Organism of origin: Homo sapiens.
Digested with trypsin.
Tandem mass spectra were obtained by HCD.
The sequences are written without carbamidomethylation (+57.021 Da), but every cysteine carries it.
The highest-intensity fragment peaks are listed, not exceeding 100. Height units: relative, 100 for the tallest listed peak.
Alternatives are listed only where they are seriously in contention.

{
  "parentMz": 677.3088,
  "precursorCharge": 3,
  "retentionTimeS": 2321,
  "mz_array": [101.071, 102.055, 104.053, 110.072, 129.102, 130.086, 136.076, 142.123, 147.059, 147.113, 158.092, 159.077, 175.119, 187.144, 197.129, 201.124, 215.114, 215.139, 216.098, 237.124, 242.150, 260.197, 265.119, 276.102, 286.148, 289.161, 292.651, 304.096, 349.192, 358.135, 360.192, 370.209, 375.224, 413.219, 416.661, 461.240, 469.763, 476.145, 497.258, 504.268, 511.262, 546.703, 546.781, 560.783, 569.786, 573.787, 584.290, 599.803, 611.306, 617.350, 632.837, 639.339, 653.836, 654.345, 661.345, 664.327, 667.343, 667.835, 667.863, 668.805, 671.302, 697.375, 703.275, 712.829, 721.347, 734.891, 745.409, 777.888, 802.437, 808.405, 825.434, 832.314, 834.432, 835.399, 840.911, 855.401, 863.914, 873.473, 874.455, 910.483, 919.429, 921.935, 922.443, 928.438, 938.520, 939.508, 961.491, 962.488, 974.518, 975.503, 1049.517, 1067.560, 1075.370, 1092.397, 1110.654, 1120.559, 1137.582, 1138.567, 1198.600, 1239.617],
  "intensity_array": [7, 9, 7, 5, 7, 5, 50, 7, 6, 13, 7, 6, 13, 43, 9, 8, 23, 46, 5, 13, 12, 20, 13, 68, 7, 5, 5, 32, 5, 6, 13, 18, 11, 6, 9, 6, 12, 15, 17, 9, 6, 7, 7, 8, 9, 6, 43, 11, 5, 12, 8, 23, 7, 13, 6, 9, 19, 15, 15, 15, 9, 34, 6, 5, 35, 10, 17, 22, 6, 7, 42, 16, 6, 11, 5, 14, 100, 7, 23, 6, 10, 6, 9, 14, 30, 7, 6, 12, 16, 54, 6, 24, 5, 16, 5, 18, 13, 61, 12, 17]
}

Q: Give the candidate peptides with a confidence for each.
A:
  [Carbamyl]-MEGDLNEMEIQLSHANR (0.99)

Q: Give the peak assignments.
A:
y15^2+ 863.914
a2 276.102
y5 584.290
y7 825.434
y12^2+ 721.347
y6 697.375
b2 304.096
y8 938.520
y9 1067.560
y13^2+ 777.888
y4 497.258
b7 832.314
b9 1092.397
b4 476.145
y15-NH3^2+ 855.401
y16^2+ 928.438
y1 175.119
y10 1198.600
y8^2+ 469.763
internal IQ 242.150
y10^2+ 599.803
y14^2+ 835.399
y16-H2O^2+ 919.429
y11^2+ 664.327
prec-H2O^3+ 671.302
imm. E 102.055
internal LS 201.124
imm. Q 101.071
y7-NH3 808.405
imm. M 104.053
y1-NH3 158.092
y7^2+ 413.219
a1 147.059
b6 703.275
y12-NH3^2+ 712.829
y2 289.161
imm. H 110.072
y6^2+ 349.192
y5^2+ 292.651
b9-NH3 1075.370

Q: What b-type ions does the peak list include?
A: b2, b4, b6, b7 and b9.

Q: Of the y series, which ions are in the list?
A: y1, y2, y4, y5, y6, y7, y8, y9, y10, y11, y12, y13, y14, y15 and y16.

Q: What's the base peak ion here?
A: The ion y15^2+ accounts for m/z 863.914: the last 15 residues (GDLNEMEIQLSHANR), charge 2+.